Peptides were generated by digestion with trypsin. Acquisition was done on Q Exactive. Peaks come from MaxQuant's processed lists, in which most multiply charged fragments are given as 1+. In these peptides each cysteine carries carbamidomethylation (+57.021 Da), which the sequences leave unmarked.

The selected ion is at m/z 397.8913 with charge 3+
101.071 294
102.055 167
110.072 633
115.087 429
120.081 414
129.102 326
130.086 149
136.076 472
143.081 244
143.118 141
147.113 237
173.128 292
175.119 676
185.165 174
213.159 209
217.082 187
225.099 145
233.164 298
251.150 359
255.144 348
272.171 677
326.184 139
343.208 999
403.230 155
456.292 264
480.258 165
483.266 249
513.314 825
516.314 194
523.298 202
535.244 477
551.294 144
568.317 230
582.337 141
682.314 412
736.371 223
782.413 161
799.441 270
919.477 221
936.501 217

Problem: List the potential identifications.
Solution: AALHSAQGLAPR
Probability: 99%

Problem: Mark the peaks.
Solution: 175.119 y(1), 272.171 y(2), 343.208 y(3), 456.292 y(4), 513.314 y(5), 799.441 y(8), 936.501 y(9), 143.081 b(2), 480.258 b(5), 551.294 b(6), 736.371 b(8), 255.144 y(2)-NH3, 326.184 y(3)-NH3, 782.413 y(8)-NH3, 919.477 y(9)-NH3, 115.087 a(2), 523.298 a(6), 225.099 internal-HS, 251.150 internal-LH, 101.071 immonium Q, 110.072 immonium H

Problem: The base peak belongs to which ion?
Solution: The ion y(3) accounts for m/z 343.208: the last 3 residues (APR), charge 1+.

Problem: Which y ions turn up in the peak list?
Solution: y1, y2, y3, y4, y5, y8 and y9.